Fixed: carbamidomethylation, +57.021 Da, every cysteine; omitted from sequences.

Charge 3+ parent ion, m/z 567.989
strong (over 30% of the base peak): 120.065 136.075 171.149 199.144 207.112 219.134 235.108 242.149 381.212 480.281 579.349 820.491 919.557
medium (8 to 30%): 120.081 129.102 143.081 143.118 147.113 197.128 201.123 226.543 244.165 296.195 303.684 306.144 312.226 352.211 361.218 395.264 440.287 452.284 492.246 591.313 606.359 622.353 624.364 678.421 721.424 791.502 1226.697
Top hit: YAAAVSSGTSALHLILK
Conf.: strong, 90%
Modified residues: none | Chemical formula: C77H128N20O23 | Theoretical neutral mass: 1700.9461 Da | Share of listed intensity explained: 19% | Bond coverage: 4 of 16 | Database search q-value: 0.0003 | Protein match: DegT/DnrJ/EryC1/StrS family aminotransferase (CBS1_09345, A0ABX5QUT8) | Position in protein: 55-71 | Order not shown by the fragments: Y1-A2, A4-V5, S6-L16
Assignments:
* 136.08 = imm. Y
* 207.11 = a2+
* 235.11 = b2+
* 129.10 = y1-H2O+
* 1226.70 = y12+
* 306.14 = b3+
* 147.11 = y1+

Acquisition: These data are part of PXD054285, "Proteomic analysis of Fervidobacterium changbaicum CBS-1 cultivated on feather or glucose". Organism of origin: Fervidobacterium changbaicum. The protease used was trypsin. Recorded on Orbitrap Exploris 480.